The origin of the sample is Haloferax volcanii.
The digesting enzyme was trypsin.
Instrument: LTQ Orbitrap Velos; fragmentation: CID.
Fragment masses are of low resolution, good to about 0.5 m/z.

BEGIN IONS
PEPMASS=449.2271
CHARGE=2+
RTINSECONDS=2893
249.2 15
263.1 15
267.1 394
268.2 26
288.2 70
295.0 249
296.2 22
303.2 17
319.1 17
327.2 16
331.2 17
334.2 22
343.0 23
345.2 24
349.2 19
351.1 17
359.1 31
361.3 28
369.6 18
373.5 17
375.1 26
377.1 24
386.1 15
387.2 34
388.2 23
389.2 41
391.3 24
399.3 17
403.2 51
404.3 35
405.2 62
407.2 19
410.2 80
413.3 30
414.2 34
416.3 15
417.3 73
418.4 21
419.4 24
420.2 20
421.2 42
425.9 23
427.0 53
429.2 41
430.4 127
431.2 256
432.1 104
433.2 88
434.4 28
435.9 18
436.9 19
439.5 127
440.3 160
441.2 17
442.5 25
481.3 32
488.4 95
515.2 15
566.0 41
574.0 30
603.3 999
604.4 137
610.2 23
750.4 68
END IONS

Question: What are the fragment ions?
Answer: {"y2 +LR": 288.2, "y3 +E": 417.3, "y4 +A": 488.4, "y5 +D": 603.3, "y6 +F": 750.4, "b2 +FF": 295.0, "b3 +D": 410.2, "b4 +A": 481.3, "b5 +E": 610.2, "a2": 267.1, "precursor-H2O²⁺": 440.3, "y3 isotope": 418.4, "y5 isotope": 604.4}

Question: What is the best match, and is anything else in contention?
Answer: FFDAELR - 0.99

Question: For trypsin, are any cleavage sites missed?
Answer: Zero.

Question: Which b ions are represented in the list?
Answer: b2, b3, b4 and b5.

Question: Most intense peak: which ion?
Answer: The ion y5 gives the peak at m/z 603.3; it corresponds to the last 5 residues (DAELR), charge 1+.